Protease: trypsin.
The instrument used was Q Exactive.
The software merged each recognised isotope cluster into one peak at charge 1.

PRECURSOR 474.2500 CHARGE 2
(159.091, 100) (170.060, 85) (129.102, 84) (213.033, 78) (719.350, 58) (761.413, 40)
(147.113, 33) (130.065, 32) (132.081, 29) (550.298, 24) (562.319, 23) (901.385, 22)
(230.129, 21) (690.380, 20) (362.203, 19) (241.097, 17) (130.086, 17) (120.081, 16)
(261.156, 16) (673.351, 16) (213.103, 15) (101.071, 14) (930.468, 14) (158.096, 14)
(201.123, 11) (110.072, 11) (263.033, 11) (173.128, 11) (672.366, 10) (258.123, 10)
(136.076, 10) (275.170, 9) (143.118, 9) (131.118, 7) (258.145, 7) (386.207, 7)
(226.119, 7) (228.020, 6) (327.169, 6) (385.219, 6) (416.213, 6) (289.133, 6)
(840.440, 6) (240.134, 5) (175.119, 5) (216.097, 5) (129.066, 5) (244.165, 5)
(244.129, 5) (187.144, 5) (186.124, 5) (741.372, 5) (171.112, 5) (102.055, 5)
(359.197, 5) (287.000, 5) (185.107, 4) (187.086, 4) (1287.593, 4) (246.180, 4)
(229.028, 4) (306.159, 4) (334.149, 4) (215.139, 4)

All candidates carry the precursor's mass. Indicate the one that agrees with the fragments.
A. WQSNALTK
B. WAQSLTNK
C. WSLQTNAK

B
Matching the b and y ions to the spectrum gives 2 for A, 7 for B and 2 for C.

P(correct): 0.99
Fragment ions: y1 (147.113); y2 (261.156); y3 (362.203); y5 (562.319); y6 (690.380); y7 (761.413); b2 (258.123); y1-H2O (129.102); y1-NH3 (130.086); y2-NH3 (244.129); y6-H2O (672.366); y6-NH3 (673.351); a2 (230.129); int SLTN (416.213); Q immonium (101.071); W immonium (159.091)